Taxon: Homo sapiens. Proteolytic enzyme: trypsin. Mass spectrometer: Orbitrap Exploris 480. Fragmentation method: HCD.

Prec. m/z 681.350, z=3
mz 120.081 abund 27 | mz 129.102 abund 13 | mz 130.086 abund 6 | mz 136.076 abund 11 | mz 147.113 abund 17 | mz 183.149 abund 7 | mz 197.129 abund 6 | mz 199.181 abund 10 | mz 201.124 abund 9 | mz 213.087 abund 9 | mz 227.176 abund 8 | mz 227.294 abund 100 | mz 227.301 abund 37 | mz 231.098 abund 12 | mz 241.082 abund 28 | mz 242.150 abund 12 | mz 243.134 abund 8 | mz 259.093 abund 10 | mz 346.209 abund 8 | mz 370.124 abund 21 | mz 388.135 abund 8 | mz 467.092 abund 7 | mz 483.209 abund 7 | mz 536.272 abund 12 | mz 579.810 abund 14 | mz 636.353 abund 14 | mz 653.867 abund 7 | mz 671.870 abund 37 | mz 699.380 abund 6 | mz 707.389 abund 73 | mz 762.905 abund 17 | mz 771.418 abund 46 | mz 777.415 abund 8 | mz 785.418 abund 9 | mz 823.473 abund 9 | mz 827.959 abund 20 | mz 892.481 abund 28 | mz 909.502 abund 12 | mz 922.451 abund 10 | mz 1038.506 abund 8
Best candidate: EEELQAALARLDDEIAQK
Confidence: very high, 99%
Mods: none | Molecular formula: C86H144N24O33 | Intensity explained: 56% | Observed mass: 2041.028 Da | Order taken from the database: A9-I15, A16-Q17
Identified fragments: 147.11 y1; 346.21 y3; 579.81 y10++; 636.35 y11++; 671.87 y12++; 707.39 y13++; 771.42 y14++; 827.96 y15++; 892.48 y16++; 259.09 b2; 388.14 b3; 129.10 y1-H2O; 130.09 y1-NH3; 762.91 y14-NH3++; 241.08 b2-H2O; 370.12 b3-H2O; 483.21 b4-H2O; 231.10 a2; 242.15 internal LQ; 243.13 internal EL